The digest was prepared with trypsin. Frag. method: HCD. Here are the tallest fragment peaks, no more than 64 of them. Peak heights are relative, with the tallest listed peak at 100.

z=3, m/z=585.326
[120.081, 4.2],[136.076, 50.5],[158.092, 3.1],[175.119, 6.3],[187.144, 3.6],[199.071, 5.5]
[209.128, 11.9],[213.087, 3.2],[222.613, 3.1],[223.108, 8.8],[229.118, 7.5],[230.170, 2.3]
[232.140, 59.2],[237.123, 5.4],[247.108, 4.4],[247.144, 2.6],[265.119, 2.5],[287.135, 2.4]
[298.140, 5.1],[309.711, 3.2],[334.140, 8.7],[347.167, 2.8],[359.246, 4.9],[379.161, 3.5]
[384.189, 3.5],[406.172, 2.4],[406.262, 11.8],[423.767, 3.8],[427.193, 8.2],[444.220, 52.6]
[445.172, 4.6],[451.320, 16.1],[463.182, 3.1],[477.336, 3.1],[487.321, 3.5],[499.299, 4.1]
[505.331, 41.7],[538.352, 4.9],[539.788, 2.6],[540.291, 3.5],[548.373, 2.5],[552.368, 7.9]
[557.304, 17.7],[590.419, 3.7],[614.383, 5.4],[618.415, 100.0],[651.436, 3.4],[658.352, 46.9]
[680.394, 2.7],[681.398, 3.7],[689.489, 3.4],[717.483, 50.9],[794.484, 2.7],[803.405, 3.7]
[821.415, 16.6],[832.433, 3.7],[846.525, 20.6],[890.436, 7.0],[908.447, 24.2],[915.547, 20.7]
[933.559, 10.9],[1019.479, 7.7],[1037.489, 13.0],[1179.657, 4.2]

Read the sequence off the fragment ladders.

Charge 3+ and m/z 585.326 put the neutral mass of the precursor at 1752.956 Da.

Here is the y series, read from the C-terminus and starting from water plus a proton (19.018):
y1 175.119: +156.101 = R
y2 232.140: +57.021 = G
y3 347.167: +115.027 = D
y4 444.220: +97.053 = P
y5 557.304: +113.084 = L/I
y6 658.352: +101.048 = T
y7 821.415: +163.063 = Y
y8 908.447: +87.032 = S
y9 1037.489: +129.042 = E
What is left from the last y ion to MH+: 716.47 = a gap, not read here

b-ion ladder, read starting at the N-terminus, from a single proton (1.007):
b1 406.262: +405.255 = T with the terminal +304.21
b2 505.331: +99.069 = V
b3 618.415: +113.084 = L/I
b4 717.483: +99.068 = V
b5 846.525: +129.042 = E
b6 933.559: +87.034 = S

Assigned peptide (tmtpro)-TVLVESYTLPDGR, theoretical mass 1752.958 Da. The ladders do not distinguish L from I.

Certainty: 0.99
Assigned peaks:
  136.076 imm(Y)
  158.092 y1-NH3+
  175.119 y1+
  213.087 internal PD
  222.613 y4++
  229.118 internal VE
  232.140 y2+
  237.123 internal YT-CO
  247.108 internal YT-H2O
  265.119 internal YT
  347.167 y3+
  406.262 b1+
  427.193 y4-NH3+
  444.220 y4+
  477.336 a2+
  487.321 b2-H2O+
  505.331 b2+
  557.304 y5+
  590.419 a3+
  618.415 b3+
  658.352 y6+
  689.489 a4+
  717.483 b4+
  803.405 y7-H2O+
  821.415 y7+
  846.525 b5+
  890.436 y8-H2O+
  908.447 y8+
  915.547 b6-H2O+
  933.559 b6+
  1019.479 y9-H2O+
  1037.489 y9+
  1179.657 b8-H2O+